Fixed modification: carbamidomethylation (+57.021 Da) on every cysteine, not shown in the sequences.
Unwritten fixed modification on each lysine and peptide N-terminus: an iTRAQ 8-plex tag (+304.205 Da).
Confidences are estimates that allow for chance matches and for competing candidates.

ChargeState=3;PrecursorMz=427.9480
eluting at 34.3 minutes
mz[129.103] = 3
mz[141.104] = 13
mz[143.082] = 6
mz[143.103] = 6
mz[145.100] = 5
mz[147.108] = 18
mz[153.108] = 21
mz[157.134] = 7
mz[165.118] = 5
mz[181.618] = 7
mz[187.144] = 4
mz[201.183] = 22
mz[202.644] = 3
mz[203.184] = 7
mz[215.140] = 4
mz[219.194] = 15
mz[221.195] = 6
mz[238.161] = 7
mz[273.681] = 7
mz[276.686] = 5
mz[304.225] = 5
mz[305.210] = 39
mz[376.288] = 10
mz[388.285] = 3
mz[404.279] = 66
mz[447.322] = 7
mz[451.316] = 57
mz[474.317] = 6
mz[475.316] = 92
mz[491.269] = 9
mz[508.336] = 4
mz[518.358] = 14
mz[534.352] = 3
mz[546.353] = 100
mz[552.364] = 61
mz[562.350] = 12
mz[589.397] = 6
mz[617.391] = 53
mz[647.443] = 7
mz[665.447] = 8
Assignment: VAAALTK, 50% / VAAAITK, 50%
Leucine and isoleucine cannot be told apart here.
Observed mass: 1280.822 Da
Ions assigned under the best match:
mz[129.103] = 3 = unknown
mz[141.104] = 13 = unknown
mz[143.082] = 6 = int. AA
mz[143.103] = 6 = unknown
mz[145.100] = 5 = unknown
mz[147.108] = 18 = unknown
mz[153.108] = 21 = unknown
mz[157.134] = 7 = unknown
mz[165.118] = 5 = unknown
mz[181.618] = 7 = unknown
mz[187.144] = 4 = int. LT-CO
mz[201.183] = 22 = unknown
mz[202.644] = 3 = unknown
mz[203.184] = 7 = unknown
mz[215.140] = 4 = int. LT
mz[219.194] = 15 = unknown
mz[221.195] = 6 = unknown
mz[238.161] = 7 = unknown
mz[273.681] = 7 = unknown
mz[276.686] = 5 = y2++
mz[304.225] = 5 = unknown
mz[305.210] = 39 = intact tag
mz[376.288] = 10 = a1
mz[388.285] = 3 = unknown
mz[404.279] = 66 = b1
mz[447.322] = 7 = a2
mz[451.316] = 57 = y1
mz[474.317] = 6 = unknown
mz[475.316] = 92 = b2
mz[491.269] = 9 = unknown
mz[508.336] = 4 = unknown
mz[518.358] = 14 = a3
mz[534.352] = 3 = y2-H2O
mz[546.353] = 100 = b3
mz[552.364] = 61 = y2
mz[562.350] = 12 = unknown
mz[589.397] = 6 = a4
mz[617.391] = 53 = b4
mz[647.443] = 7 = y3-H2O
mz[665.447] = 8 = y3

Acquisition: The sample comes from Capra hircus. Sample conditions: strain: Anhui white goat; material: ovary; itraq mix: prepubertal and pubertal ovaries. enzyme=trypsin. Spectra from Q Exactive HF.